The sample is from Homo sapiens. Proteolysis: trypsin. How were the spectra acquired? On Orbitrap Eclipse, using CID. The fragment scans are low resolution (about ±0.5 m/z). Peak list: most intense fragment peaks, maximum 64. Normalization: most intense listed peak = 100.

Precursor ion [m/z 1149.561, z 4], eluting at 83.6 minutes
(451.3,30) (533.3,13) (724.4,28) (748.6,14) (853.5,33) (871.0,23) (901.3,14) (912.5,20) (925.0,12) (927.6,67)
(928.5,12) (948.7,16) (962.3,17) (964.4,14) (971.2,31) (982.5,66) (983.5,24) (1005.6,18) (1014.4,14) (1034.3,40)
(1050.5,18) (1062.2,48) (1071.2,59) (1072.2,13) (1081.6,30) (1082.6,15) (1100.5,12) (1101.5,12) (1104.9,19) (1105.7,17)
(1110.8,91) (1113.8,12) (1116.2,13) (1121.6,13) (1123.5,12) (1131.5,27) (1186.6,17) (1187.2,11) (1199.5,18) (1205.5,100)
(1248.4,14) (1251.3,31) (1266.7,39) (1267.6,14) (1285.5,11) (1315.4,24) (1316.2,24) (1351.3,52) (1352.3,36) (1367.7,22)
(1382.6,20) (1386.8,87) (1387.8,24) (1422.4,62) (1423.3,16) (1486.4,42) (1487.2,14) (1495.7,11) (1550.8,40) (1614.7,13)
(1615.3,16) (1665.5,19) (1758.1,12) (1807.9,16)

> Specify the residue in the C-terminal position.
K (lysine).

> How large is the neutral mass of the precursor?
Multiplying (m/z − 1.00728) by 4 gives a neutral mass of 4594.215 Da.

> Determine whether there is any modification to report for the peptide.
Yes. Present: a TMTpro tag on the N-terminus, carbamidomethylation on C9, carbamidomethylation on C17, carbamidomethylation on C33 and a TMTpro tag on K35.

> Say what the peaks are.
b22^2+ (1386.8) | b13^2+ (927.6) | y5 (982.5) | b23^2+ (1422.4) | b16^2+ (1071.2) | b21^2+ (1351.3) | b24^2+ (1486.4) | y8 (1266.7) | y4 (853.5) | b14^2+ (971.2) | b19^2+ (1251.3) | y6 (1081.6) | y1 (451.3) | y3 (724.4) | y5 isotope (983.5) | b12^2+ (871.0) | y9 (1367.7) | y13^2+ (912.5) | b27^2+ (1665.5) | b18^2+ (1186.6) | y6 isotope (1082.6) | y8 isotope (1267.6) | b26^2+ (1614.7) | b2 (533.3) | b29^2+ (1758.1) | y10 (1495.7)

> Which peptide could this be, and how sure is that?
(tmtpro)-LDPQLQLHC(cam)SDEISSLC(cam)AEEAAAQEQTGQVEEC(cam)LK(tmtpro)
How sure: 99%

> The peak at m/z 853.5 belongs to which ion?
m/z 853.5 is labelled y4, which refers to the last 4 residues (ECLK), charge 1+.

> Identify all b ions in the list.
b2, b12, b13, b14, b16, b18, b19, b21, b22, b23, b24, b26, b27 and b29.